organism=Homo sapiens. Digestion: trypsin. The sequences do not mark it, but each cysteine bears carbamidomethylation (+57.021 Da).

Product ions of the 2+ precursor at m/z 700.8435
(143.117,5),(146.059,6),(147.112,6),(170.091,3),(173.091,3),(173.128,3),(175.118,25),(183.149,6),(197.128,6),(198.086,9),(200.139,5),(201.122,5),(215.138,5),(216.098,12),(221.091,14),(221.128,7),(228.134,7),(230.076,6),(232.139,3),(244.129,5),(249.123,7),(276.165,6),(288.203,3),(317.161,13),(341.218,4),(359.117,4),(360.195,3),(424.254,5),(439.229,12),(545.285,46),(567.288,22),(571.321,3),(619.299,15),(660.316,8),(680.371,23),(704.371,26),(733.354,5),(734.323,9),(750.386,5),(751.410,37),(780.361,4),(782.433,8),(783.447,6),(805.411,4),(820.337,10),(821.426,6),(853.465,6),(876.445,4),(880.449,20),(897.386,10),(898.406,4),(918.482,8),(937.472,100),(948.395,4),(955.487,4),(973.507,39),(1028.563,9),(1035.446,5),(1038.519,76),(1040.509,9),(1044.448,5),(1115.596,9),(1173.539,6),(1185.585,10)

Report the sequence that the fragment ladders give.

Precursor: m/z 700.8435; charge: 2+; neutral mass: 1399.672 Da.

From a start of water plus a proton (19.018), the y ions read from the C-terminal end:
y1 175.118: +156.100 = R
y2 276.165: +101.047 = T
y3 439.229: +163.064 = Y
y4 567.288: +128.059 = Q
y5 680.371: +113.083 = L/I
y6 751.410: +71.039 = A
y7 880.449: +129.039 = E
y8 937.472: +57.023 = G
y9 1038.519: +101.047 = T
y10 1185.585: +147.066 = F
Step from the last y ion to MH+: 215.09 = a gap that may be N + T, or Q + S (this step gives no order)

The steps fix <215.09>FTGEALQYTR, where a mass stands for residues that they leave open. Leu and Ile weigh the same, so both are written L.

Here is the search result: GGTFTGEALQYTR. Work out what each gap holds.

215.09 = GGT (calculated 215.091)
Whole peptide: calculated 1399.673 Da, measured 1399.672.

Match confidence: secure
Fragment ions: 175.118 y1, 198.086 b3-H2O, 216.098 b3, 221.128 internal TF-CO, 249.123 internal TF, 276.165 y2, 439.229 y3, 567.288 y4, 680.371 y5, 751.410 y6, 880.449 y7, 937.472 y8, 1038.519 y9, 1185.585 y10